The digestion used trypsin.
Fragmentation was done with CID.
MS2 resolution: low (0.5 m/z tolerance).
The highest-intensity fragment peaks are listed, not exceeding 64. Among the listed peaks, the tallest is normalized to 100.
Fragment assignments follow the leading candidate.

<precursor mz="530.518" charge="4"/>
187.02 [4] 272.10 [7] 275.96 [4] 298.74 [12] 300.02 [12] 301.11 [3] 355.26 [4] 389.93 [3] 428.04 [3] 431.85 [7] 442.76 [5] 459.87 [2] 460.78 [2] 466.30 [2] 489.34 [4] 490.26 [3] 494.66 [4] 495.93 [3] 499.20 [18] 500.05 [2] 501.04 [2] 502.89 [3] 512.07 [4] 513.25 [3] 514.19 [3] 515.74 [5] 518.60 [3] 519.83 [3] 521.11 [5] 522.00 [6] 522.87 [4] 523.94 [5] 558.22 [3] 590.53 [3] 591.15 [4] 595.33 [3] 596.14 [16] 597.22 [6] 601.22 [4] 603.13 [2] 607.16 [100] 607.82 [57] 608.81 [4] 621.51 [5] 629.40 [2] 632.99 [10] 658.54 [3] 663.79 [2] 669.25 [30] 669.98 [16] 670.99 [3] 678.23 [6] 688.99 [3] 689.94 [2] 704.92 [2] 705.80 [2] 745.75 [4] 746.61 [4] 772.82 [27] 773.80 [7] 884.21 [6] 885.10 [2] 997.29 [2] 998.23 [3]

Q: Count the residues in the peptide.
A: Length: 17 residues.

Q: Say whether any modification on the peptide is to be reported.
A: Nope.

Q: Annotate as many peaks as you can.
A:
489.34	y8 2+
595.33	y10 2+ +LV
772.82	y13 2+ +PEE
607.16	y15 3+ +FK
669.25	y16 3+ +W
300.02	b2 +LW

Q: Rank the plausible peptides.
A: LWFKPEELVDYTHNAEK (prob. 99%)

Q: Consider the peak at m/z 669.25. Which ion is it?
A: m/z 669.25 is identified as y16 3+, representing the last 16 residues (WFKPEELVDYTHNAEK), charge 3+.

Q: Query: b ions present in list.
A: b2.

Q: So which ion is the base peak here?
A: m/z 607.16 is due to y15 3+, that is, the last 15 residues (FKPEELVDYTHNAEK), charge 3+.

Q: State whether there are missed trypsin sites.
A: None present.